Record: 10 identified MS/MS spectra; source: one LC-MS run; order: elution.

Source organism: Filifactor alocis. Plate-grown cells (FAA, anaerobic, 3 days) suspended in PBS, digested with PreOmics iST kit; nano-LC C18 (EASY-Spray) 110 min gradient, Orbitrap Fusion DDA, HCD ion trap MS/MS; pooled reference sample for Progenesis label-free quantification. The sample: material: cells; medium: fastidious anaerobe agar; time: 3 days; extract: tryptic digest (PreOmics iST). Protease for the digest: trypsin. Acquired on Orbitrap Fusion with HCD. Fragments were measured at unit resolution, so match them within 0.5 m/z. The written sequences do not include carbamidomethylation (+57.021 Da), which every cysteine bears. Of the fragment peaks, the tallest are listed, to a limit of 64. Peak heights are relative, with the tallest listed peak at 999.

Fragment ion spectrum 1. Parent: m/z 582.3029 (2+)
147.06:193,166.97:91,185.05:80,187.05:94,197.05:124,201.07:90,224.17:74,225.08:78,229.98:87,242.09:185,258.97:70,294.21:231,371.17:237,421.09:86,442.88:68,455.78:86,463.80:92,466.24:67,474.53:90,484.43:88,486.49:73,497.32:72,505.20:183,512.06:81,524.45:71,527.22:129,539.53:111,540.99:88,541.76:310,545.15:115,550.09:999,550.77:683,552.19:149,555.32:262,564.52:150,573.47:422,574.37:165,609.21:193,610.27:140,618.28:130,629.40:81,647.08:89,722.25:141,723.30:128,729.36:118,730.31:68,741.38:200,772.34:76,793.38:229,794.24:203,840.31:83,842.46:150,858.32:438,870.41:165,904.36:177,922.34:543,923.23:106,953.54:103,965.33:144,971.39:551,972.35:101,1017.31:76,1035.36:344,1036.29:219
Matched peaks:
922.34  y8
573.47  p-H2O^2
1035.36  y9
555.32  b5
371.17  b3
294.21  y2
793.38  y7
1036.29  y9 13C
741.38  b7
147.06  y1
609.21  y5
242.09  b2
904.36  y8-H2O
870.41  b8
842.46  a8
552.19  y4
722.25  y6
923.23  y8 13C
225.08  b2-NH3
224.17  b2-H2O
What it could be:
#1 KLEALGEEM[Oxidation]K (near certain)

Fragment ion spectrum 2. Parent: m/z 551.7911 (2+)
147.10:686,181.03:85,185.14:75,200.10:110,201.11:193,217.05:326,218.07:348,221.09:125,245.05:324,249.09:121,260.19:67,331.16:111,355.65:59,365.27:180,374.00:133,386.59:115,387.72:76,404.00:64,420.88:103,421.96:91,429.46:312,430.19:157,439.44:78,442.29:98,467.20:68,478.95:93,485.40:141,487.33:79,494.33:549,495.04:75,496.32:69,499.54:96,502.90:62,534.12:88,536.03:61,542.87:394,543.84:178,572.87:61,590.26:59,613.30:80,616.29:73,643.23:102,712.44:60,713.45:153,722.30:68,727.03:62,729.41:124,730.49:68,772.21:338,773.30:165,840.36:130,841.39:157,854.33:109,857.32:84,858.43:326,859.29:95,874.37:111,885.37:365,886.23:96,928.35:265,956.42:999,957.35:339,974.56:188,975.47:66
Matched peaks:
956.42  b8
147.10  y1
494.33  y8^2
542.87  p-H2O^2
885.37  b7
218.07  y2
957.35  b8 13C
772.21  b6
217.05  a2
858.43  y7
245.05  b2
201.11  y2-NH3
365.27  y6^2
773.30  b6 13C
841.39  y7-NH3
485.40  y8-H2O^2
374.00  b3
729.41  y6
386.59  b6^2
331.16  y3
200.10  y2-H2O
420.88  y7-H2O^2
643.23  b5
886.23  b7 13C
859.29  y7 13C
487.33  b4
616.29  y5
730.49  y6 13C
712.44  y6-NH3
What it could be:
#1 DEELRELAK (near certain)

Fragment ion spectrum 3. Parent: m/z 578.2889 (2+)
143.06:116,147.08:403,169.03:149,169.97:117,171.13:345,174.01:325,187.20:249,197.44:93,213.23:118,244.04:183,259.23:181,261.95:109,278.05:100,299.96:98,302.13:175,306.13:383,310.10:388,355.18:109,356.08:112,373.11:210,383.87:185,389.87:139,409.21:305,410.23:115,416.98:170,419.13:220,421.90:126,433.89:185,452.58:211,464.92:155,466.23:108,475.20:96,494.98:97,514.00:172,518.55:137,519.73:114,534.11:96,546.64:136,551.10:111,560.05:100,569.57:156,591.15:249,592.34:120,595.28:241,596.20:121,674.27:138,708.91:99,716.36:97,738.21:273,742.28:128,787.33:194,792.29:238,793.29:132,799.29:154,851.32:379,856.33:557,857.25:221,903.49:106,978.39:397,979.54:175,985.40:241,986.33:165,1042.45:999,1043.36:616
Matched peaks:
1042.45  y10
1043.36  y10 13C
856.33  y8
147.08  y1
310.10  y2
171.13  b2
409.21  y3
985.40  y9
595.28  y5
857.25  y8 13C
986.33  y9 13C
799.29  y7
742.28  y6
596.20  y5 13C
143.06  a2
410.23  y3 13C
299.96  b3
What it could be:
#1 IGEGGM[Oxidation]SVVYK (near certain)

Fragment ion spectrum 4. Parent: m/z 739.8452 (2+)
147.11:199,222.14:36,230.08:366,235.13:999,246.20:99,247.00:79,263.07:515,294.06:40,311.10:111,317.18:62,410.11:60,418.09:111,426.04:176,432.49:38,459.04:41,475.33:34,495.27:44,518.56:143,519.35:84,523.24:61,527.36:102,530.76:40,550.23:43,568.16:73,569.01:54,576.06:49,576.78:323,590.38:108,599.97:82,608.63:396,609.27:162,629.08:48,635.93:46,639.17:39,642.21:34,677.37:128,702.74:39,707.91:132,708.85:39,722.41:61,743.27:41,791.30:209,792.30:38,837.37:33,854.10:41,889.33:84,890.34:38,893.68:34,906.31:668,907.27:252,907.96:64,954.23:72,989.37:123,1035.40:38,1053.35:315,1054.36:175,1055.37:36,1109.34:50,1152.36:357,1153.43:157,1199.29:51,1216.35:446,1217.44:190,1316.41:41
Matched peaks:
235.13  a2
906.31  y9
263.07  b2
1216.35  y11
608.63  y11^2
1053.35  y10
907.27  y9 13C
791.30  y8
147.11  y1
1217.44  y11 13C
426.04  b3
1054.36  y10 13C
677.37  y7
418.09  y4
590.38  y6
527.36  y10^2
246.20  y2
889.33  b7 or y9-NH3
317.18  y3
1199.29  y11-NH3
792.30  y8 13C
1035.40  y10-H2O
What it could be:
#1 YVYM[Oxidation]DNSATTAVK (near certain)

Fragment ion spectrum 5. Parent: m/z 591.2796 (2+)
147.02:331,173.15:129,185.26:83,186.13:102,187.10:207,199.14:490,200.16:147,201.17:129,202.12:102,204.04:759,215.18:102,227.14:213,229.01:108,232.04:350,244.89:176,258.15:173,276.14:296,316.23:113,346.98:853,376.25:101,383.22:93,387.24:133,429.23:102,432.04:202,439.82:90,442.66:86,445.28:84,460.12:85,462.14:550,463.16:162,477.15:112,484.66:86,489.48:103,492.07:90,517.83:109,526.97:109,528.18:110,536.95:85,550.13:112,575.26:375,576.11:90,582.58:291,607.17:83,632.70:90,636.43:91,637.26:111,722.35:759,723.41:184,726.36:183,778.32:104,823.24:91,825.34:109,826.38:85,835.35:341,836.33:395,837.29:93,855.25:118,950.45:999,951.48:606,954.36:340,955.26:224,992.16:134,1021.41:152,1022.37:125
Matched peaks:
950.45  y8
346.98  b3
722.35  y6
204.04  a2
951.48  y8 13C
462.14  y4
575.26  y5
232.04  b2
835.35  y7
147.02  y1
276.14  y2
432.04  a4
723.41  y6 13C
463.16  y4 13C
1021.41  y9
1022.37  y9 13C
576.11  y5 13C
460.12  b4
607.17  b5
What it could be:
#1 CADIFIGEEK (near certain)

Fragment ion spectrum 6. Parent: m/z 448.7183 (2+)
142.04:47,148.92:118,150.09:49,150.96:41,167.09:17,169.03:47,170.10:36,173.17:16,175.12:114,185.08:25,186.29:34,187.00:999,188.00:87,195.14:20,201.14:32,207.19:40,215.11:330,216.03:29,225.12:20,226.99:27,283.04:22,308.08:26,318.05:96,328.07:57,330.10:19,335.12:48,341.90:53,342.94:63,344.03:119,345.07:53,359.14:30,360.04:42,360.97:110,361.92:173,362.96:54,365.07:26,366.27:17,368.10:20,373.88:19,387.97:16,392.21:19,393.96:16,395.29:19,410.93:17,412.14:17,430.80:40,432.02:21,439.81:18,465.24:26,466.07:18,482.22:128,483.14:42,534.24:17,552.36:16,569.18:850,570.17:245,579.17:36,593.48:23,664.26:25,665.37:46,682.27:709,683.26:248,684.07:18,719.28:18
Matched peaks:
187.00  a2
569.18  y4
682.27  y5
215.11  b2
683.26  y5 13C
570.17  y4 13C
482.22  y3
175.12  y1
318.05  y2-NH3
328.07  b3
335.12  y2
665.37  y5-NH3
483.14  y3 13C
465.24  y3-NH3
664.26  y5-H2O
What it could be:
#1 DVISFCR (near certain)

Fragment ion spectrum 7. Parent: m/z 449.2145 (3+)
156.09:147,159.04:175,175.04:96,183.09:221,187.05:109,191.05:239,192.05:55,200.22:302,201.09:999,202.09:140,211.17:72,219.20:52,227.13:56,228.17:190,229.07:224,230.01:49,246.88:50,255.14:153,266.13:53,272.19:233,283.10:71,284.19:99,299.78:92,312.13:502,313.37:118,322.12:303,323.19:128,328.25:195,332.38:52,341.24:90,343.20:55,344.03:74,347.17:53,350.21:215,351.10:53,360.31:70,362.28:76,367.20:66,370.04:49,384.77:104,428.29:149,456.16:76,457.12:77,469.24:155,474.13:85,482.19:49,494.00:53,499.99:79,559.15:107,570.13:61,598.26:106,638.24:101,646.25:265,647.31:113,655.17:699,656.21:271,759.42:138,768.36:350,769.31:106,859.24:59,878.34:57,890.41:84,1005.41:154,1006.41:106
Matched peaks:
201.09  a2
655.17  y6
312.13  y2
768.36  y7
200.22  y5^3
656.21  y6 13C
229.07  b2
328.25  y6^2
159.04  immonium W
559.15  y9^2
598.26  y5
769.31  y7 13C
384.77  y7^2
638.24  y6-NH3
175.04  y1
299.78  y5^2
211.17  b2-H2O
219.20  y6^3
What it could be:
#1 DLYWIGGNDHR (near certain)

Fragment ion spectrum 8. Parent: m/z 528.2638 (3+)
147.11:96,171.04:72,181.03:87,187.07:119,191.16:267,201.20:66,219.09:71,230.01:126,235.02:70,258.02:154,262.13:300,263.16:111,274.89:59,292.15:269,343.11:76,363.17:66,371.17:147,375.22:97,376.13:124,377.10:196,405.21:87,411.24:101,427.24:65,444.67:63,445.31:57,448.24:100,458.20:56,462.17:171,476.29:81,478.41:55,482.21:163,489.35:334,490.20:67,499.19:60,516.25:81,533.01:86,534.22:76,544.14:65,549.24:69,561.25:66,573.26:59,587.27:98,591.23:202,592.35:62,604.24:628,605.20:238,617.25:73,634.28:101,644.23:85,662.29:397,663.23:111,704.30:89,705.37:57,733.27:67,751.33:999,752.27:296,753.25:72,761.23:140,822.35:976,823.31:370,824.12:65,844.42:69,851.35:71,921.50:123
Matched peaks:
751.33  y6
822.35  y7
604.24  y5
662.29  b6
823.31  y7 13C
489.35  y4
262.13  y2
752.27  y6 13C
292.15  b2
605.20  y5 13C
591.23  b5
377.10  a3
462.17  b4
761.23  b7
376.13  y6^2
921.50  y8
663.23  b6 13C
634.28  a6
587.27  y5-NH3
375.22  y3
147.11  y1
405.21  b3
644.23  b6-H2O
561.25  y10^2
592.35  b5 13C
573.26  b5-H2O
What it could be:
#1 YQLGEAVAFDNIDK (near certain)

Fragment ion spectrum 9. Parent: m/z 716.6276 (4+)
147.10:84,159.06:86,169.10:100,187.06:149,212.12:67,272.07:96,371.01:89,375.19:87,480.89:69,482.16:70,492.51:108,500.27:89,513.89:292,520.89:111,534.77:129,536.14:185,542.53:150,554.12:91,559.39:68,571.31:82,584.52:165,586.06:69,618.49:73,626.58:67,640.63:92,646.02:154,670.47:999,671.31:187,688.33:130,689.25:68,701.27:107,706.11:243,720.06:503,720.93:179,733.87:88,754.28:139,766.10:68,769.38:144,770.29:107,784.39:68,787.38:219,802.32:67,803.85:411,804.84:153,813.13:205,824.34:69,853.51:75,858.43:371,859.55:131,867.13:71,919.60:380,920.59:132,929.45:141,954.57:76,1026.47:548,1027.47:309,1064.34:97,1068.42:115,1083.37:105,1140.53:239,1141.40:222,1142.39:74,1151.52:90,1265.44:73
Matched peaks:
670.47  b12^2
1026.47  y10
720.06  b13^2
803.85  b15-H2O^2
919.60  b17^2
858.43  y8
1027.47  y10 13C
513.89  y10^2
1140.53  y11
787.38  y7
813.13  b15^2
584.52  b10^2
542.53  b15^3
187.06  b3^2
769.38  b14^2 or y7-H2O
929.45  y9
859.55  y8 13C
688.33  y6
534.77  b9^2
1068.42  b9
701.27  b6
375.19  y3
147.10  y1
853.51  b16-H2O^2
689.25  y6 13C
559.39  y5
What it could be:
#1 RKSDVDYGFVGDVVSVNPAAVEALIDK (near certain)

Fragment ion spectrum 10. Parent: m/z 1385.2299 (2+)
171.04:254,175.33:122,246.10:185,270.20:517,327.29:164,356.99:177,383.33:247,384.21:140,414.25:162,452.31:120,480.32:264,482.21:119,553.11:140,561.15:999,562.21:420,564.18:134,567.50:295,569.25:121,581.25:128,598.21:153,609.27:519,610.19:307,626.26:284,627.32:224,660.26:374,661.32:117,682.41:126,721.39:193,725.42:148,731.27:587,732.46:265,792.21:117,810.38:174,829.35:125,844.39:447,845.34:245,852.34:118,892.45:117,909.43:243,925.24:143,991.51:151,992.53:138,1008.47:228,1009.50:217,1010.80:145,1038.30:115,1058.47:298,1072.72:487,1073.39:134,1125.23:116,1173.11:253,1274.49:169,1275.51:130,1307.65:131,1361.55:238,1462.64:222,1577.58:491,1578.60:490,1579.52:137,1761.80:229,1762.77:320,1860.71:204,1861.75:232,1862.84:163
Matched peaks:
561.15  y5
731.27  y7
609.27  b6-NH3
270.20  b3
1577.58  y15
1578.60  y15 13C
1072.72  y21^2
844.39  y8
562.21  y5 13C
660.26  y6
1058.47  y10
626.26  b6
732.46  y7 13C
480.32  b5-NH3
171.04  b2
383.33  b4
845.34  y8 13C
909.43  b9
1361.55  y13
1761.80  y17
1008.47  b10
1462.64  y14
246.10  y2
810.38  b8
1274.49  y12
598.21  a6
991.51  b10-NH3
1307.65  b13
1275.51  y12 13C
661.32  y6 13C
792.21  b8-H2O
892.45  b9-NH3
What it could be:
#1 GIVLNEPSVVAIDTSTDTILAVGEEAR (near certain)